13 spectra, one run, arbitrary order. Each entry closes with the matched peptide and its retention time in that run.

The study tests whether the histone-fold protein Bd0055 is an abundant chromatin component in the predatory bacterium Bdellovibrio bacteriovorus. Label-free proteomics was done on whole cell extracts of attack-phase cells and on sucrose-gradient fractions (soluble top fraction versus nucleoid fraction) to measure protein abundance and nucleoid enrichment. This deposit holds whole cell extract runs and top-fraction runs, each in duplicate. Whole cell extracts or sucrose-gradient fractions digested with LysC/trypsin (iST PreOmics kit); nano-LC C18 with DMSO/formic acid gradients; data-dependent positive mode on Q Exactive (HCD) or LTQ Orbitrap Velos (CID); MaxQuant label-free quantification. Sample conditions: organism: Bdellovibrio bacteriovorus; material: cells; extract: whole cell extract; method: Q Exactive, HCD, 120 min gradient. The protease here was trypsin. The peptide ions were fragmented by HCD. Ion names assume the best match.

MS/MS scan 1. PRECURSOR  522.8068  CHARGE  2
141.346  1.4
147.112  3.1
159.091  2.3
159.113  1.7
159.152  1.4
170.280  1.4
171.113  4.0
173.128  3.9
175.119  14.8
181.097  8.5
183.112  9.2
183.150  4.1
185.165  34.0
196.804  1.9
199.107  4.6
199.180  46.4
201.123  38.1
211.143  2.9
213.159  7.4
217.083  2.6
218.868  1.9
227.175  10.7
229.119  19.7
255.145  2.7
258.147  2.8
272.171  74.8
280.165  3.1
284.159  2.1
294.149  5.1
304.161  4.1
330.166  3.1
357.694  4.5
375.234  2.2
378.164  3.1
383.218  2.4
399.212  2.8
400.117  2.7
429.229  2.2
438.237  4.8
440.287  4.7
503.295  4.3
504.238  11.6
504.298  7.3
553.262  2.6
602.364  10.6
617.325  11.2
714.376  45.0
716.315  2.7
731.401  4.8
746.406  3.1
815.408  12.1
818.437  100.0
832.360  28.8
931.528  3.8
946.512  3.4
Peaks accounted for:
mz,ion
175.119,y1
375.234,y3
503.295,y4
602.364,y5
731.401,y6
818.437,y7
931.528,y8
227.175,b2
714.376,y6-NH3
357.694,y6-NH3 2+
199.180,a2
173.128,internal IS-CO
183.112,internal IS-H2O
201.123,internal IS
217.083,internal SE
229.119,internal EV
330.166,internal ISE
Shortlist:
  LISEVQSLR	99%
RT: 74.9 min

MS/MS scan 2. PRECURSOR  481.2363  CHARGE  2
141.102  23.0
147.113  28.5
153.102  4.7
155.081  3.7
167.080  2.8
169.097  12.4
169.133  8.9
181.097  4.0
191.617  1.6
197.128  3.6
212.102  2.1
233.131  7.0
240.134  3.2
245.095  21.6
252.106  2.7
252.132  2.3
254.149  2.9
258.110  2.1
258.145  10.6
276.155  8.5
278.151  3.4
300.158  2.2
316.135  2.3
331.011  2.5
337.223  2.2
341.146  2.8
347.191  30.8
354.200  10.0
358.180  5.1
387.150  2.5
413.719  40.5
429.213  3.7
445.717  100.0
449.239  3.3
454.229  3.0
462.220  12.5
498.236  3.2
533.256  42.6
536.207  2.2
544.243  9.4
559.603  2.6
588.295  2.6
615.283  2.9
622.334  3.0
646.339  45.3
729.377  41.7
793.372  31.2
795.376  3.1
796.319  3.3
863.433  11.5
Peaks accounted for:
mz,ion
147.113,y1
276.155,y2
347.191,y3
462.220,y4
533.256,y5
646.339,y6
793.372,y7
445.717,y8 2+
169.097,b2
316.135,b3
429.213,b4
615.283,b6
258.145,y2-H2O
729.377,y7-CH4SO
413.719,y8-CH4SO 2+
252.132,b3-CH4SO
141.102,a2
449.239,precursor-CH4SO 2+
245.095,internal PM[+15.9949]
258.110,internal ADA
358.180,internal PM[+15.9949]I
387.150,internal ADAE
544.243,internal PM[+15.9949]IAD
Shortlist:
  APM[+15.9949]IADAEK	99%
RT: 45.2 min

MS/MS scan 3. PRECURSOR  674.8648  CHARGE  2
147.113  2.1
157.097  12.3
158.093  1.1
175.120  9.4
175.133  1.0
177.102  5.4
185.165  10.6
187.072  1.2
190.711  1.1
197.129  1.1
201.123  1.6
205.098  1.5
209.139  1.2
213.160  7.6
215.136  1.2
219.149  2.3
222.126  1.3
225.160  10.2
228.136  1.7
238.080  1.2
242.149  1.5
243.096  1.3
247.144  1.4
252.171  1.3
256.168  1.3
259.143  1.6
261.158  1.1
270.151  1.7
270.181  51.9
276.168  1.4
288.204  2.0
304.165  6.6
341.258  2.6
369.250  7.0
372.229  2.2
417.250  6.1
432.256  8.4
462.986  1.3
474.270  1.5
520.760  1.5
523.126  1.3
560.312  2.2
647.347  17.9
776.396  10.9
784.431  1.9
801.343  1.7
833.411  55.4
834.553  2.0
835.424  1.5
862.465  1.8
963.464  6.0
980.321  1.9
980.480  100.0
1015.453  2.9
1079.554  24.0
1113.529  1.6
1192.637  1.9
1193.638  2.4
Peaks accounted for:
mz,ion
175.120,y1
288.204,y2
432.256,y4
560.312,y5
647.347,y6
776.396,y7
833.411,y8
980.480,y9
1079.554,y10
1192.637,y11
157.097,b2
270.181,b3
369.250,b4
158.093,y1-NH3
252.171,b3-H2O
341.258,a4
177.102,internal FG-CO
185.165,internal VL-CO
187.072,internal GE
201.123,internal SL
205.098,internal FG
213.160,internal VL
219.149,internal VF-CO
247.144,internal VF
304.165,internal VFG
417.250,internal LVFG
1193.638,y11 iso1
Shortlist:
  GVLVFGESQGSLR	99%
RT: 99.7 min

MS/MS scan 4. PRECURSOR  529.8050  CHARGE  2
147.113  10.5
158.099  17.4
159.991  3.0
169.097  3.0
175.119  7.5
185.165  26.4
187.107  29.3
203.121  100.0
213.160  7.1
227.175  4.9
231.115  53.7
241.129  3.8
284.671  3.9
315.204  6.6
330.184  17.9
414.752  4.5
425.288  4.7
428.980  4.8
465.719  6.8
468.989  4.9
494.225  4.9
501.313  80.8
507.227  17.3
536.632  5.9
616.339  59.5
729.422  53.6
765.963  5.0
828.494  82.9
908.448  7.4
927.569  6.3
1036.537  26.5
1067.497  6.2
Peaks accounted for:
mz,ion
147.113,y1
501.313,y4
616.339,y5
729.422,y6
828.494,y7
414.752,y7 2+
927.569,y8
231.115,b2
330.184,b3
203.121,a2
185.165,internal VI-CO
213.160,internal VI
Shortlist:
  MVVIDTRPK	99%
RT: 53.5 min

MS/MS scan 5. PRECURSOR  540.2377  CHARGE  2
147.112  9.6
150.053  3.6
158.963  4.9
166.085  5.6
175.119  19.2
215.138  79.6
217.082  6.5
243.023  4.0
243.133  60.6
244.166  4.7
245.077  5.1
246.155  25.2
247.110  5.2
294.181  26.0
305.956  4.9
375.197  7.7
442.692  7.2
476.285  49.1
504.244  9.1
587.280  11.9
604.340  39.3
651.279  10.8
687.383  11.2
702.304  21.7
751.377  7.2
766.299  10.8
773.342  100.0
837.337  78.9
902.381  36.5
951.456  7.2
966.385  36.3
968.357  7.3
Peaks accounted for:
mz,ion
175.119,y1
246.155,y2
375.197,y3
504.244,y4
651.279,y5
766.299,y6
837.337,y7
966.385,y8
243.133,b2
587.280,y5-CH4SO
702.304,y6-CH4SO
773.342,y7-CH4SO
902.381,y8-CH4SO
215.138,a2
Shortlist:
  IEADM[+15.9949]EEAR	99%
RT: 39.2 min

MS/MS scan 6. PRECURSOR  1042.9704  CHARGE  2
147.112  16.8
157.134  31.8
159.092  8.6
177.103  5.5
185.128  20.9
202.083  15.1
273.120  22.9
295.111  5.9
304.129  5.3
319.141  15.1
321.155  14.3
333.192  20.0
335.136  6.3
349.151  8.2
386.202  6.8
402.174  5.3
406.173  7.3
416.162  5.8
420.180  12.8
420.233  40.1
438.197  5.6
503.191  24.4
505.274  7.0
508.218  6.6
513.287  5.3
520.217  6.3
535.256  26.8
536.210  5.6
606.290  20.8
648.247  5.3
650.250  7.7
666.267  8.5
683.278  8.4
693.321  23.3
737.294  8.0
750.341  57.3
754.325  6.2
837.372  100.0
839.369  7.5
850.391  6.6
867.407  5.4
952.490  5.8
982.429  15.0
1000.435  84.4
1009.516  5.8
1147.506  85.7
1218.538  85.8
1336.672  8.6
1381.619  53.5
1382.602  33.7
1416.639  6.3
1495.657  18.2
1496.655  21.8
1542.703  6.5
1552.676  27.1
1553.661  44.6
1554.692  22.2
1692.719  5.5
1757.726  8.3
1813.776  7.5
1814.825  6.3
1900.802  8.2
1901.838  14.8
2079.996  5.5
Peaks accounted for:
mz,ion
147.112,y1
333.192,y2
535.256,y4
606.290,y5
693.321,y6
750.341,y7
837.372,y8
1000.435,y9
1147.506,y10
1218.538,y11
1381.619,y12
1495.657,y13
1552.676,y14
1813.776,y17
1900.802,y18
185.128,b2
386.202,b5
867.407,b9
982.429,y9-H2O
157.134,a2
202.083,internal SGG
319.141,internal FGN
335.136,internal GNY
349.151,internal NYA
406.173,internal GNYA
159.092,imm W
1496.655,y13 iso1
Shortlist:
  AISGGFGNYAFYSGSADSWK	99%
RT: 123.2 min

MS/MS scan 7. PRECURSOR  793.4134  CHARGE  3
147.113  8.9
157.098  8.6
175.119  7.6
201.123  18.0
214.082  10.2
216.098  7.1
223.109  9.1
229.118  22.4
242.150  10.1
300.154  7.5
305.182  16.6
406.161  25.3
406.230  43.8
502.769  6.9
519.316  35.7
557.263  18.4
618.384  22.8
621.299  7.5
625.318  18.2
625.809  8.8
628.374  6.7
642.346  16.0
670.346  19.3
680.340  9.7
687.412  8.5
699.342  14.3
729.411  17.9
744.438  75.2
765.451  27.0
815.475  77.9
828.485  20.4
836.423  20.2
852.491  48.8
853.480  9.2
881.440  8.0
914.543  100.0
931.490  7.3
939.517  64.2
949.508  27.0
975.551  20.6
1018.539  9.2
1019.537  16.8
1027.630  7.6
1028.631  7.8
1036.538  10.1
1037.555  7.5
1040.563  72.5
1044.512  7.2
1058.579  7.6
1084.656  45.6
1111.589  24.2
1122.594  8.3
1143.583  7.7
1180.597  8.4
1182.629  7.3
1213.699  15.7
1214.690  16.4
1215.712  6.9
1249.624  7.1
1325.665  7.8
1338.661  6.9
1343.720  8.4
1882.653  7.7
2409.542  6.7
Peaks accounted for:
mz,ion
147.113,y1
305.182,y3
406.230,y4
519.316,y5
618.384,y6
765.451,y7
852.491,y8
939.517,y9
1040.563,y10
1111.589,y11
157.098,b2
836.423,b8
949.508,b9
1036.538,b10
1180.597,b12
1338.661,b14
201.123,y2-NH3
1325.665,y14-NH3
931.490,b9-H2O
1018.539,b10-H2O
1249.624,b13-H2O
625.318,b13-H2O 2+
625.809,b13-NH3 2+
216.098,internal GSA
229.118,internal DL
Shortlist:
  GVLNVHTDLSSGSATSSFVITSAK	99%
RT: 106.1 min

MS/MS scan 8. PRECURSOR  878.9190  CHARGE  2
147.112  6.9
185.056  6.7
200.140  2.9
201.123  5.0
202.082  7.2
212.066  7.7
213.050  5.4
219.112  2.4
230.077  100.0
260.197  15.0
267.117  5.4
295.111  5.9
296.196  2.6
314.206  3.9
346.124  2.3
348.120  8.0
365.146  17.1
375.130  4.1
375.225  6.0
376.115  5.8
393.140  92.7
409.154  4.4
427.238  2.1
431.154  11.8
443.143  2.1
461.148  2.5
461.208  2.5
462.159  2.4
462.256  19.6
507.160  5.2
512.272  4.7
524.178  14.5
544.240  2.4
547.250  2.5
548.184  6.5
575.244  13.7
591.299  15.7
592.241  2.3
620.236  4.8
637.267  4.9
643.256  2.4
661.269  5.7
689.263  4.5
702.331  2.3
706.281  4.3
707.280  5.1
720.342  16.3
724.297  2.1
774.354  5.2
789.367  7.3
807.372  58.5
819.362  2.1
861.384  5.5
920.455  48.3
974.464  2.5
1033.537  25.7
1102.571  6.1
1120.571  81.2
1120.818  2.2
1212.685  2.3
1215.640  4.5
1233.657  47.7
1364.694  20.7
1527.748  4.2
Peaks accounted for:
mz,ion
147.112,y1
260.197,y2
375.225,y3
462.256,y4
591.299,y5
720.342,y6
807.372,y7
920.455,y8
1033.537,y9
1120.571,y10
1233.657,y11
1364.694,y12
1527.748,y13
230.077,b2
393.140,b3
524.178,b4
637.267,b5
724.297,b6
702.331,y6-H2O
789.367,y7-H2O
1102.571,y10-H2O
1215.640,y11-H2O
212.066,b2-H2O
213.050,b2-NH3
375.130,b3-H2O
376.115,b3-NH3
507.160,b4-NH3
620.236,b5-NH3
706.281,b6-H2O
819.362,b7-H2O
202.082,a2
365.146,a3
201.123,internal LS
267.117,internal YM-CO
295.111,internal YM
296.196,internal LSL-H2O
314.206,internal LSL
346.124,internal SEE
409.154,internal NYM
461.148,internal EESD
Shortlist:
  DNYMLSLLSEESDLK	99%
RT: 134.9 min

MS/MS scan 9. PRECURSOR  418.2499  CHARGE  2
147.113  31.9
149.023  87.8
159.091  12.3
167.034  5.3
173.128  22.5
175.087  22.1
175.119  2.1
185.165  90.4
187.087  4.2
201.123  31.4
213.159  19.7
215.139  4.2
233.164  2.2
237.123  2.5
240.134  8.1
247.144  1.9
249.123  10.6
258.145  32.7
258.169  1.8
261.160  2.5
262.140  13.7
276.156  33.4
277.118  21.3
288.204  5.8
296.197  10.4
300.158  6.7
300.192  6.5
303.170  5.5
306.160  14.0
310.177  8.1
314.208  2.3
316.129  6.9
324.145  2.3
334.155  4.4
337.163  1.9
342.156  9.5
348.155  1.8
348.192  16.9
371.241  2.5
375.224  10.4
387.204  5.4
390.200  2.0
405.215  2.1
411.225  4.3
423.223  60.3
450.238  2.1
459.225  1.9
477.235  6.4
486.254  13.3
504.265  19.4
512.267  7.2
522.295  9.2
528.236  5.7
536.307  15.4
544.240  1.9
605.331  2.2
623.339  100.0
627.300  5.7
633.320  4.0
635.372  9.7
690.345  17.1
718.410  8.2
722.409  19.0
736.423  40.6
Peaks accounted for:
mz,ion
147.113,y1
276.156,y2
423.223,y3
536.307,y4
623.339,y5
736.423,y6
213.159,b2
300.192,b3
258.145,y2-H2O
405.215,y3-H2O
605.331,y5-H2O
303.170,y5-H2O 2+
718.410,y6-H2O
185.165,a2
173.128,internal LS-CO
201.123,internal LS
233.164,internal LF-CO
249.123,internal FE-CO
261.160,internal LF
277.118,internal FE
296.197,internal LSL-H2O
314.208,internal LSL
348.192,internal SLF
390.200,internal LFE
477.235,internal SLFE
Shortlist:
  VLSLFEK	99%
RT: 93.0 min

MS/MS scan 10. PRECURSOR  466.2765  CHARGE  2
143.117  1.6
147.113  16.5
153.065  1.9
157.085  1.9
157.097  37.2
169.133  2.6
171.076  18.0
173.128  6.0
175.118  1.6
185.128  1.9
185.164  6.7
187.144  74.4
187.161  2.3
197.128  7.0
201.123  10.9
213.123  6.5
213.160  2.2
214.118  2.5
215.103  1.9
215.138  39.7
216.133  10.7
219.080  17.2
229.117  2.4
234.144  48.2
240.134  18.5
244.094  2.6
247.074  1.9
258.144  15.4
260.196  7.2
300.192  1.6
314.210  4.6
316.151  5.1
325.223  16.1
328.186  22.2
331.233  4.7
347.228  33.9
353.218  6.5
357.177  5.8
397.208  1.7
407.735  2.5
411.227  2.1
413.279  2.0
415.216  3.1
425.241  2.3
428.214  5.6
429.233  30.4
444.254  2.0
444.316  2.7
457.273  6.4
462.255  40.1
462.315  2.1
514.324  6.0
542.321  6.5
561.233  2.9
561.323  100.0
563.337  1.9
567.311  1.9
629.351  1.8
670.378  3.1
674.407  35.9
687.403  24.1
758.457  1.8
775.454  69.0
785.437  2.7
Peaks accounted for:
mz,ion
147.113,y1
234.144,y2
347.228,y3
462.255,y4
561.323,y5
674.407,y6
775.454,y7
157.097,b2
258.144,b3
785.437,b8
216.133,y2-H2O
240.134,b3-H2O
353.218,b4-H2O
567.311,b6-H2O
457.273,precursor-H2O 2+
173.128,internal VT-CO
185.164,internal LV-CO
187.144,internal TL-CO
197.128,internal TL-H2O
201.123,internal VT
213.160,internal LV
215.103,internal VD
215.138,internal TL
229.117,internal DI
316.151,internal DIS
328.186,internal LVD
415.216,internal VDIS
429.233,internal TLVD
Shortlist:
  GVTLVDISK	99%
RT: 84.1 min

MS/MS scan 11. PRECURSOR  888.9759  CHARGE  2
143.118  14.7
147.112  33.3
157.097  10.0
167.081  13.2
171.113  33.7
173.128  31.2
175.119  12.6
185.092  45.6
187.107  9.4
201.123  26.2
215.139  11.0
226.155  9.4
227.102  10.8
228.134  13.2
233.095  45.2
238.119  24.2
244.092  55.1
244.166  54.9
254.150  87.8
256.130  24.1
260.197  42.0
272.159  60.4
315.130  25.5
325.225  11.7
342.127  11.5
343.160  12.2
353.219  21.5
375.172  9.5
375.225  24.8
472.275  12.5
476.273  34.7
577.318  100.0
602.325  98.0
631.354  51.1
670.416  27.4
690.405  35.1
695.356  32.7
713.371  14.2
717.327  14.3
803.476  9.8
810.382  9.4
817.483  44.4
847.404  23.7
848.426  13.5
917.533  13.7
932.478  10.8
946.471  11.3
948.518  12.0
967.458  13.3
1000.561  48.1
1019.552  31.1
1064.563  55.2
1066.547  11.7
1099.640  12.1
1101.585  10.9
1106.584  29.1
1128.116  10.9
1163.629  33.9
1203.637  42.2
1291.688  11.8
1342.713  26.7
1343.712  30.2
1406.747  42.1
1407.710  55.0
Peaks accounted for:
mz,ion
147.112,y1
260.197,y2
375.225,y3
476.273,y4
577.318,y5
690.405,y6
803.476,y7
917.533,y8
1064.563,y9
1163.629,y10
1291.688,y11
171.113,b2
272.159,b3
713.371,b7
1000.561,y9-CH4SO
1099.640,y10-CH4SO
1342.713,y12-CH4SO
695.356,y12-NH3 2+
254.150,b3-H2O
353.219,b4-H2O
143.118,a2
244.166,a3
173.128,internal TV-CO
201.123,internal TV
215.139,internal LT
228.134,internal QV
244.092,internal DQ
343.160,internal VDQ
1343.712,y12-CH4SO iso1
Shortlist:
  GLTVDQVM[+15.9949]NLITTDIK	99%
RT: 128.2 min

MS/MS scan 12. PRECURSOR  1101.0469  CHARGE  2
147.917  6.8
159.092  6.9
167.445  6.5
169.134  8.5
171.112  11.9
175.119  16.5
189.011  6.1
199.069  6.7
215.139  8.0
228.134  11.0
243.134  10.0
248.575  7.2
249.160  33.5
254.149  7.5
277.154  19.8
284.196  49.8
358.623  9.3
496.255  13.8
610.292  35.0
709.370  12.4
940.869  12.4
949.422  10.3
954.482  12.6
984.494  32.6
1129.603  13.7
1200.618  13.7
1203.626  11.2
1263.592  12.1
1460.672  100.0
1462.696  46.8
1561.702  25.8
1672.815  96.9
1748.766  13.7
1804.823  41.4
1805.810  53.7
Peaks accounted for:
mz,ion
175.119,y1
496.255,y4
610.292,y5
709.370,y6
984.494,y8
1460.672,y12
1561.702,y13
1804.823,y16
171.112,b2
284.196,b3
228.134,internal LGG
Shortlist:
  GILLGGETPTYDQFVNGTYR	99%
RT: 125.7 min

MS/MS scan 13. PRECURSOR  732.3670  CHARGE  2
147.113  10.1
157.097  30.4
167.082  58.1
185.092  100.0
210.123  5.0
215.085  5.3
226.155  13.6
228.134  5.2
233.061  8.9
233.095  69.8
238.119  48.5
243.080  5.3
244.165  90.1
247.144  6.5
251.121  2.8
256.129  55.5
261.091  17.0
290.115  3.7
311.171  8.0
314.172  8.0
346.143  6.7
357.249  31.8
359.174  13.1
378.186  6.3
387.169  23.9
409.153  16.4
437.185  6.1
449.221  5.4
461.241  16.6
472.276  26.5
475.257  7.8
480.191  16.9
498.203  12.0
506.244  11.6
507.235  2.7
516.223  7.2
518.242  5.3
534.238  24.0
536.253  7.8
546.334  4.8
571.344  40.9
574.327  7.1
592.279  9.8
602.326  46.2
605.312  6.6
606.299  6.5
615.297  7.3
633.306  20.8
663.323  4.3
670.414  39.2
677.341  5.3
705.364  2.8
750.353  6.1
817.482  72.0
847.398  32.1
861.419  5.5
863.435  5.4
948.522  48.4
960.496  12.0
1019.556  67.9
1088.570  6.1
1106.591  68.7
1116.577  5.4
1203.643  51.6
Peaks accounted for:
mz,ion
147.113,y1
244.165,y2
357.249,y3
472.276,y4
571.344,y5
670.414,y6
817.482,y7
948.522,y8
1019.556,y9
1106.591,y10
1203.643,y11
602.326,y11 2+
261.091,b2
226.155,y2-H2O
243.080,b2-H2O
498.203,b5-H2O
233.095,a2
157.097,internal PS-CO
167.082,internal PS-H2O
185.092,internal PS
238.119,internal PSA-H2O
247.144,internal FV
256.129,internal PSA
290.115,internal SAM
314.172,internal VVD
378.186,internal MFV
387.169,internal MPSA
437.185,internal SAMF
449.221,internal AMFV
461.241,internal FVVD
534.238,internal PSAMF
633.306,internal PSAMFV
Shortlist:
  EMPSAMFVVDLPK	99%
RT: 128.0 min